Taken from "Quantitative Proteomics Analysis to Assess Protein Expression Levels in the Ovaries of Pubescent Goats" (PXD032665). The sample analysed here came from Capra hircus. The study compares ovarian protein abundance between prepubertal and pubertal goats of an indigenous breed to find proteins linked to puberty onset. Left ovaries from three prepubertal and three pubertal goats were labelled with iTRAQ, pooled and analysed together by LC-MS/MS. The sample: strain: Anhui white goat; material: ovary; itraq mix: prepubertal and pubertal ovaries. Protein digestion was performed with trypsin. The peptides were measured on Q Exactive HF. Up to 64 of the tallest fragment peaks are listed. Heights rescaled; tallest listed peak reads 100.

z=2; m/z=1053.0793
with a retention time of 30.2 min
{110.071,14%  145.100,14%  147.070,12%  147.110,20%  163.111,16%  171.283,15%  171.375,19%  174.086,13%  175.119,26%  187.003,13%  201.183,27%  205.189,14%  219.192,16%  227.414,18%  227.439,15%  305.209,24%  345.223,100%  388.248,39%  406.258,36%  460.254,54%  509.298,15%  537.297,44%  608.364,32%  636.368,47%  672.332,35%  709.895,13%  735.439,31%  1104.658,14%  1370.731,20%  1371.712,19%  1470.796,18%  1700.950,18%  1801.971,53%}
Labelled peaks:
- 110.07: imm. H
- 175.12: y1
- 345.22: y3
- 406.26: b1
- 460.25: y4
- 509.30: a2
- 537.30: b2
- 608.36: a3
- 636.37: b3
- 672.33: y6
- 735.44: b4
- 1370.73: y9
Ranking:
  (itraq8)-TMVVHEK(itraq8)PDDLGR: 0.99
PTMs: an iTRAQ 8-plex tag on the N-terminus and an iTRAQ 8-plex tag on K7 | Precursor error: -5.7 ppm | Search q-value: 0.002 | Neutral mass: 2104.144 Da | Order not fixed by the main ion series: H5-K7, P8-D9, L11-G12